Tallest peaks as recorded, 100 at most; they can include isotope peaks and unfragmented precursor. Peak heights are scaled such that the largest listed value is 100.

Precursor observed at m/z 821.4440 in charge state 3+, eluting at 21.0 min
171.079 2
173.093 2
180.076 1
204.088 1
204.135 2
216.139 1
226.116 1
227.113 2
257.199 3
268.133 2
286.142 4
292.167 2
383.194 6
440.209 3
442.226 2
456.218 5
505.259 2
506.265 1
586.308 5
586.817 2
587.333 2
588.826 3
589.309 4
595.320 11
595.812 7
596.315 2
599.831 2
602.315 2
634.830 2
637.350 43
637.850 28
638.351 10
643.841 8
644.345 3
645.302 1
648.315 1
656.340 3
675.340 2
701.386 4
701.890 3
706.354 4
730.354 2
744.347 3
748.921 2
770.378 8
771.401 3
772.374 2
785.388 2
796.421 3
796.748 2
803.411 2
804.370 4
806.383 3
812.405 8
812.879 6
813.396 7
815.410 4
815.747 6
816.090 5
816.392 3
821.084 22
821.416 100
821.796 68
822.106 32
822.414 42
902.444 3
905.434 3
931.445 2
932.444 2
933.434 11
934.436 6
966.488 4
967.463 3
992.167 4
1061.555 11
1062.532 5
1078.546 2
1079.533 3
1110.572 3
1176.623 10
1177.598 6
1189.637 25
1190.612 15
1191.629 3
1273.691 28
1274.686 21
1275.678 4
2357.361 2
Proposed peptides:
- SRPDSNIYKKPPIYKQRESVG: 90%
Mods: none; Precursor mass error: +1.0 ppm; Backbone bonds with an ion: 8 of 20; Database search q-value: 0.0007; Source protein: Dematin (DMTN, Q08495); Organism: Homo sapiens
Annotated peaks: 675.340 is y6, 966.488 is y8, 1176.623 is y10, 588.826 is y10++, 1273.691 is y11, 637.350 is y11++, 701.386 is y12++, 456.218 is b4, 770.378 is b7, 933.434 is b8, 1061.555 is b9, 1189.637 is b10, 595.320 is b10++, 643.841 is b11++, 748.921 is b13++, 227.113 is b2-NH3, 586.308 is b10-H2O++, 586.817 is b10-NH3++, 634.830 is b11-H2O++, 257.199 is KK internal, 292.167 is YK internal, 637.850 is y11++ M+1, 638.351 is y11++ M+2, 644.345 is b11++ M+1, 701.890 is y12++ M+1, 934.436 is b8 M+1, 1274.686 is y11 M+1

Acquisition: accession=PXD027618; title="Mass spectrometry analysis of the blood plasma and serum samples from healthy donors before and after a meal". The sample derives from Homo sapiens. Healthy donors gave serum before a meal and 3, 5, 7 and 9 h after a meal to follow how microbiota-derived (non-human) peptides in the bloodstream change over time after food intake. Serum peptidomes were searched against a combined human and human-microbiota protein database. Recorded for this sample: material: blood serum; clinical group: healthy; extract: endogenous peptides (below 10 kDa ultrafiltrate, C18 desalted). Proteolytic digestion was not part of the sample preparation. Instrument for these spectra: Q Exactive HF.